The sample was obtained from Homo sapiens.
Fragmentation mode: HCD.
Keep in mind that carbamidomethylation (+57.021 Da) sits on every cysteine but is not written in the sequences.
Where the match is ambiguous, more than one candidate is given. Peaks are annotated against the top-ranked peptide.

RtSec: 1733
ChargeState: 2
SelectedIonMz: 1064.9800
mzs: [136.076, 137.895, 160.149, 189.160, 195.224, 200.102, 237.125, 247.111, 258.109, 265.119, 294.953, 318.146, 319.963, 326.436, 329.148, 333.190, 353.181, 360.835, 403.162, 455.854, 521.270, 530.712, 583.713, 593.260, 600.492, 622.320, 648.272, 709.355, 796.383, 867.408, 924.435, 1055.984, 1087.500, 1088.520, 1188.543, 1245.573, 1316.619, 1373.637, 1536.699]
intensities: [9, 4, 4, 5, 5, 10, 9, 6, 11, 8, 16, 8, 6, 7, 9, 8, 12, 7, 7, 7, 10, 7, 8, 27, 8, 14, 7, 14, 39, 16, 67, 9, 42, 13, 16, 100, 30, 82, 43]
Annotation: 333.190: y3, 521.270: y5, 622.320: y6, 709.355: y7, 796.383: y8, 867.408: y9, 924.435: y10, 1087.500: y11, 1188.543: y12, 1245.573: y13, 1316.619: y14, 1373.637: y15, 1536.699: y16, 265.119: b2, 593.260: b5, 247.111: b2-H2O, 318.146: b3-H2O, 237.125: a2, 1055.984: precursor-H2O++, 200.102: int. AQ, 258.109: int. QE, 329.148: int. AQE, 136.076: imm Y
Shortlist: {"YTAQEYGAGTYGASSTTSTGR": "99%"}
Elemental formula: C89H133N25O36
Calculated mass: 2127.9345 Da
Precursor error: +5.1 ppm
Backbone bonds with an ion: 14 of 20
From protein: Probable ATP-dependent RNA helicase DDX17 (DDX17, Q92841)
Protein's organism: Homo sapiens
Neutral mass: 2127.945 Da
Order not fixed by the main ion series: Y1-T2, A3-E5, T17-S18, T19-R21